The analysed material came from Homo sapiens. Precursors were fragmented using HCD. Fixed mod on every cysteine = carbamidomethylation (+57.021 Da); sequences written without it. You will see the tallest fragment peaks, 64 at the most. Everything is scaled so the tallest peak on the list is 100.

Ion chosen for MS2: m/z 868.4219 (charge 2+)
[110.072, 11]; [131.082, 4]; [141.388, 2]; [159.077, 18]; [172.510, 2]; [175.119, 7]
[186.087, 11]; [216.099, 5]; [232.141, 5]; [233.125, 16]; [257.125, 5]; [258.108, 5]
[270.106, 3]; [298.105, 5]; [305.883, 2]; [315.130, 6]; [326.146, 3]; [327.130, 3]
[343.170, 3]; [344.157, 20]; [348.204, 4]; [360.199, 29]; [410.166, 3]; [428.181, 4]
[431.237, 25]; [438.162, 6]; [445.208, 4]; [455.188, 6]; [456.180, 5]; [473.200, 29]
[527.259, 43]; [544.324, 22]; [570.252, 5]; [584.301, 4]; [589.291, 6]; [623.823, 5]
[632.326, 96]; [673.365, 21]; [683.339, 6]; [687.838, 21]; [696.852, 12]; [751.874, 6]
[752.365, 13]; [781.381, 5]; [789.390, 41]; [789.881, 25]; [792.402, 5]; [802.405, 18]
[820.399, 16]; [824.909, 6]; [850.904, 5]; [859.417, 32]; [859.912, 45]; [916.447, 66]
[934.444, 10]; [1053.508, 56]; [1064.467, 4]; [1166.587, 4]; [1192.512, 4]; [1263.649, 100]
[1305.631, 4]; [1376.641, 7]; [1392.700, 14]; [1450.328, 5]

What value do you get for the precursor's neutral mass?
That works out to 1734.829 Da: (m/z − 1.00728) × 2.

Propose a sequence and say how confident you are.
SAGQEPLHNEELAGAGR
ID confidence: high, 99%

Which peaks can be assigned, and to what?
1263.649 [y12], 632.326 [y12(2+)], 916.447 [y9], 1053.508 [y10], 859.912 [p-17(2+)], 527.259 [y10(2+)], 789.390 [y15(2+)], 859.417 [p-18(2+)], 473.200 [b5], 360.199 [y4], 431.237 [y5], 544.324 [y6], 687.838 [y13-18(2+)], 673.365 [y7], 344.157 [b4], 802.405 [y8], 159.077 [b2], 820.399 [b8], 1392.700 [y13], 752.365 [y14-17(2+)], 696.852 [y13(2+)], 186.087 [internal GQ], 110.072 [imm. H], 934.444 [b9], 1376.641 [b13], 175.119 [y1], 683.339 [b7], 315.130 [internal GQE], 751.874 [y14-18(2+)], 824.909 [y16(2+)], 455.188 [b5-18], 456.180 [b5-17], 216.099 [b3], 257.125 [internal AGQ], 258.108 [internal QE], 570.252 [b6], 792.402 [a8], 623.823 [y12-17(2+)], 232.141 [y2], 1166.587 [y11], 1192.512 [b11], 445.208 [a5], 348.204 [internal PLH], 131.082 [a2], 343.170 [y4-17], 326.146 [b4-18], 327.130 [b4-17]

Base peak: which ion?
What appears at m/z 1263.649 is y12, namely the last 12 residues (PLHNEELAGAGR), charge 1+.

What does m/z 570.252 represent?
m/z 570.252 = b6; the first 6 residues (SAGQEP), charge 1+.

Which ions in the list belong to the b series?
b2, b3, b4, b5, b6, b7, b8, b9, b11 and b13.

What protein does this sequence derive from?
DDRGK domain-containing protein 1 (DDRGK1, Q96HY6), residues 30 to 46.